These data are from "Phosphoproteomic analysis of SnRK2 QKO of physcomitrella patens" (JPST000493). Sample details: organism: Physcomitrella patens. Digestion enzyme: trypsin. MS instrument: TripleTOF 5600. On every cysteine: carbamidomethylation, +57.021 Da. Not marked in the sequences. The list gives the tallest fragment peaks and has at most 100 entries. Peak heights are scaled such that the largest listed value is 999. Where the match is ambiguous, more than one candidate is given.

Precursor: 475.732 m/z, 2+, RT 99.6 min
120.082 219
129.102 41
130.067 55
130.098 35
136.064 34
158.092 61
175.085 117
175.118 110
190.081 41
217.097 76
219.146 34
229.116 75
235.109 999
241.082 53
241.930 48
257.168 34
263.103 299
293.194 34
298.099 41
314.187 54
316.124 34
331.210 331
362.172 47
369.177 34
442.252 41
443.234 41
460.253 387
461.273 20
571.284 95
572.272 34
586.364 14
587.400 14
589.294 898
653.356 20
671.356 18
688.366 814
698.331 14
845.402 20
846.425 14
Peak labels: 175.118: y1; 331.210: y3; 460.253: y4; 589.294: y5; 688.366: y6; 263.103: b2; 362.172: b3; 158.092: y1-NH3; 571.284: y5-H2O; 572.272: y5-NH3; 235.109: a2; 120.082: imm. F
Candidates:
* DFVEEGVR | high
Mods: none | Molecular formula: C41H63N11O15 | Cleavages seen: 5 of 7